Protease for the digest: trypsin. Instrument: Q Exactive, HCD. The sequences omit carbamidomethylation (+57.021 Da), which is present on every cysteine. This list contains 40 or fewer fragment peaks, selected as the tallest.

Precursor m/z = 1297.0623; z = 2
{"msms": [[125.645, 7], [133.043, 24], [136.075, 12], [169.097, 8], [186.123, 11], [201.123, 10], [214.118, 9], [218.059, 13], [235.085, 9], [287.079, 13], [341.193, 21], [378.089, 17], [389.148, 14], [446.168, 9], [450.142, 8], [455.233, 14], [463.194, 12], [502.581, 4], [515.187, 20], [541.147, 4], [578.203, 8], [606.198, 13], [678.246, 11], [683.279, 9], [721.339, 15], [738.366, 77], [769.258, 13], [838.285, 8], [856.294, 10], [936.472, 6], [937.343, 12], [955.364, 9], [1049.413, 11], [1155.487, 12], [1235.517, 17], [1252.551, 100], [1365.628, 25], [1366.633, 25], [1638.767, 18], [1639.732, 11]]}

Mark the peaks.
341.193	y3
455.233	y4
738.366	y6
1155.487	y10
1252.551	y11
1365.628	y12
1638.767	y15
389.148	b3
446.168	b4
606.198	b5
769.258	b6
856.294	b7
955.364	b8
186.123	y2-18
721.339	y6-17
1235.517	y11-17
838.285	b7-18
937.343	b8-18
201.123	a2
578.203	a5
218.059	internal-CG
378.089	internal-CGC
515.187	internal-PGCAE
133.043	immonium C(cam)
136.075	immonium Y
1366.633	y12 iso1

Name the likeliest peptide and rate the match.
DLCGCYSVSSVLPGCAEPWNHGK
How sure: confident, 99%
Other candidates: none close

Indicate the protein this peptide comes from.
Immunoglobulin heavy constant alpha 1 (IGHA1, P01876, Homo sapiens), residues 178 to 200.